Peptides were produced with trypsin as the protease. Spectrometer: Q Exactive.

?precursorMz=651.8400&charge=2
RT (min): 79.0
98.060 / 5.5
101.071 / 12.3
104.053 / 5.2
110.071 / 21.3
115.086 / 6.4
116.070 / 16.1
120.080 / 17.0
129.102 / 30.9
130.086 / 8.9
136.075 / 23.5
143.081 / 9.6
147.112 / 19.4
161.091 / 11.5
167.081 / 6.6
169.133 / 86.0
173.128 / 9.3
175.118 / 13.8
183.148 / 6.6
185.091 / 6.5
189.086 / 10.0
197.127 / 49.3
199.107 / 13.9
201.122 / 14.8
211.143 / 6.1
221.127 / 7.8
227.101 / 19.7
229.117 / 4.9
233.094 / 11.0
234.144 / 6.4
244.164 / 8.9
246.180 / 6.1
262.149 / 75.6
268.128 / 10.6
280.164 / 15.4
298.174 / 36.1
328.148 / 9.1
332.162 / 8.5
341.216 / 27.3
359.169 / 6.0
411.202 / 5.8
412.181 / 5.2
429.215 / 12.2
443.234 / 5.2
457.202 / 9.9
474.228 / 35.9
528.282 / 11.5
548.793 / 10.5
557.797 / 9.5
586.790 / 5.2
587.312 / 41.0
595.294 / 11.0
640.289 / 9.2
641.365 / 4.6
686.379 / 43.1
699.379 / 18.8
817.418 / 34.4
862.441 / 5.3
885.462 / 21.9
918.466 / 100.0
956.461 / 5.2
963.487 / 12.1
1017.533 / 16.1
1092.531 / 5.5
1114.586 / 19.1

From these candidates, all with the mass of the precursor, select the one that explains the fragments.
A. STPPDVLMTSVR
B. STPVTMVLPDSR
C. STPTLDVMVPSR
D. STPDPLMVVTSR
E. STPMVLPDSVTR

Answer: B (STPVTMVLPDSR). The matched b and y ions number 5 for A, 11 for B, 6 for C, 6 for D and 5 for E.

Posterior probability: 99%
Matched peaks:
* 104.053 = imm(M)
* 161.091 = a2
* 169.133 = int(PV-CO)
* 173.128 = int(VT-CO)
* 175.118 = y1
* 183.148 = int(LP-CO)
* 189.086 = b2
* 197.127 = int(PV)
* 199.107 = int(TP)
* 201.122 = int(VT)
* 211.143 = int(LP)
* 233.094 = int(TM)
* 262.149 = y2
* 268.128 = b3-H2O
* 280.164 = int(TPV-H2O)
* 298.174 = int(TPV)
* 332.162 = int(VTM)
* 359.169 = y3-H2O
* 429.215 = int(PVTM)
* 457.202 = y4-NH3
* 474.228 = y4
* 528.282 = int(PVTMV)
* 548.793 = y10-H2O^2
* 557.797 = y10^2
* 587.312 = y5
* 641.365 = int(PVTMVL)
* 686.379 = y6
* 817.418 = y7
* 918.466 = y8
* 1017.533 = y9
* 1114.586 = y10